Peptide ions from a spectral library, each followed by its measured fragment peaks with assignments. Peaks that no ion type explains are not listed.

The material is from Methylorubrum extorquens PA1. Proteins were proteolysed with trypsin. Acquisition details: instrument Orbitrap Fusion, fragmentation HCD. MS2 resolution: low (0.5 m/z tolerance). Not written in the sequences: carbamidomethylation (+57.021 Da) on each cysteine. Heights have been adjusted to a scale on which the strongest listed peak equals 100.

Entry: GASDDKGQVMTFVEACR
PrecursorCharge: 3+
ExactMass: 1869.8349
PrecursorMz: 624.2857
masses: [120.20, 129.13, 157.15, 313.20, 391.23, 406.09, 517.19, 535.11, 536.28, 545.83, 603.33, 618.55, 634.33, 635.36, 759.46, 760.46, 781.52, 782.46, 858.52, 872.33, 882.50, 883.51, 989.47, 1013.63]
heights: [38, 30, 14, 12, 15, 51, 11, 67, 31, 25, 29, 29, 100, 26, 39, 14, 57, 12, 84, 16, 54, 36, 29, 18]
annotation: ["F immonium", "b2", "y1-H2O", "b4-H2O", "y6^2", "y3", "y4-H2O", "y4", "y4 iso1", "b11^2", "a7", "p-H2O^3", "y5", "y5 iso1", "b8", "b8 iso1", "y6", "y6 iso1", "b9", "y15^2", "y7", "y7 iso1", "b10", "y8"]
How sure: 99%

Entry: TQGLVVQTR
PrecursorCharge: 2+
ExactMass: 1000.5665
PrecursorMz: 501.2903
masses: [175.15, 202.12, 212.17, 213.08, 230.09, 269.22, 276.16, 287.26, 372.22, 404.22, 441.92, 450.71, 492.28, 503.33, 504.41, 602.36, 715.51, 772.52, 773.48]
heights: [13, 6, 6, 9, 36, 4, 8, 26, 11, 15, 17, 20, 14, 42, 4, 36, 9, 100, 25]
annotation: ["y1", "a2", "b2-H2O", "b2-NH3", "b2", "b3-H2O", "y2", "b3", "a4", "y3", "y8-H2O^2", "y8^2", "p-H2O^2", "y4", "y4 iso1", "y5", "y6", "y7", "y7 iso1"]
How sure: 99%

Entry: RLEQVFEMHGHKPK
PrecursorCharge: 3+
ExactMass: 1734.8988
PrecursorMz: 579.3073
masses: [110.30, 120.26, 129.22, 147.22, 226.14, 244.10, 372.34, 417.76, 451.98, 527.34, 548.39, 566.26, 573.55, 585.98, 614.69, 626.41, 669.55, 682.91, 703.55, 747.05, 902.61, 1033.58, 1034.64, 1170.55, 1227.66]
heights: [11, 16, 39, 14, 33, 37, 17, 14, 12, 18, 10, 34, 88, 9, 21, 40, 18, 35, 24, 100, 23, 30, 15, 11, 15]
annotation: ["H immonium", "F immonium", "a1", "y1", "y2-H2O", "y2", "y3", "y7^2", "b7^2", "b4", "y5-H2O", "y5", "p-H2O^3", "b9^2", "b10^2", "b5", "y11^2", "b11^2", "y6", "b12^2", "b7", "b8", "b8 iso1", "b9", "b10"]
How sure: 99%

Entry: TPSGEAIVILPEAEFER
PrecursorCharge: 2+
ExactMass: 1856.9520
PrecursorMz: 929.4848
masses: [171.20, 343.19, 451.23, 454.16, 472.20, 543.24, 628.33, 638.40, 656.30, 755.40, 756.39, 877.50, 878.64, 920.79, 981.68, 990.62, 991.71, 1103.60, 1104.52, 1202.67, 1315.76]
heights: [22, 12, 15, 13, 20, 26, 29, 14, 48, 24, 13, 100, 35, 21, 14, 55, 12, 35, 21, 100, 22]
annotation: ["a2", "b4", "y3", "b5-H2O", "b5", "b6", "a7", "b7-H2O", "b7", "b8", "b8 iso1", "y7", "y7 iso1", "p-H2O^2", "b10", "y8", "y8 iso1", "y9", "y9 iso1", "y10", "y11"]
How sure: 99%

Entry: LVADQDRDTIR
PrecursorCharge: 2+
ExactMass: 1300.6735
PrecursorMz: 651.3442
masses: [175.14, 185.14, 213.09, 330.60, 389.16, 452.38, 504.49, 642.60, 660.44, 913.54, 914.60, 1014.56, 1072.52, 1073.53, 1127.74]
heights: [57, 29, 19, 45, 49, 100, 9, 86, 15, 37, 14, 10, 33, 15, 19]
annotation: ["y1", "a2", "b2", "y5^2", "y3", "y7^2", "y4", "p-H2O^2", "y5", "b8", "b8 iso1", "b9", "y9-NH3", "y9-NH3 iso1", "b10"]
How sure: 99%